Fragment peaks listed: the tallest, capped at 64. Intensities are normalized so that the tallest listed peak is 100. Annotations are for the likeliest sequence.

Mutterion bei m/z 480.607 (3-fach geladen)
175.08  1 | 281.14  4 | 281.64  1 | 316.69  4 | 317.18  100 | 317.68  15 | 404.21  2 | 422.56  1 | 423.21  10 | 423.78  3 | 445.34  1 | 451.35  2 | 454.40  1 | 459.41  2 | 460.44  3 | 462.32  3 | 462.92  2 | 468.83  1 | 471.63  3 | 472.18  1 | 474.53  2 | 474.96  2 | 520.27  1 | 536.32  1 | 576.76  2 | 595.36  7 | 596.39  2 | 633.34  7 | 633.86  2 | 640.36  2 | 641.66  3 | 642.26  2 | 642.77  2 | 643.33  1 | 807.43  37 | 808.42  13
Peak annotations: 317.18 [b3(2+)], 423.21 [b5(2+)], 595.36 [y5], 596.39 [y5 13C], 807.43 [y7], 808.42 [y7 13C]
First choice: [TMTpro]-RGDPDGHLLR 99%
Theoretical neutral mass: 1438.7965 Da | Bond coverage: 2 of 9 | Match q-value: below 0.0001 | Measured neutral mass: 1438.799 Da

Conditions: The specimen is from Streptomyces formicae. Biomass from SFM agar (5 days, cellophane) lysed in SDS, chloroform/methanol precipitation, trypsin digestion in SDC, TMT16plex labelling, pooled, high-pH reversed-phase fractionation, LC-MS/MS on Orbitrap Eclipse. Conditions of this sample: material: whole-cell biomass; medium: SFM agar; time: 5 days growth. Proteolysis was carried out with trypsin. Note that the data were acquired on Orbitrap Eclipse with CID fragmentation. Fragment masses are of low resolution, good to about 0.5 m/z.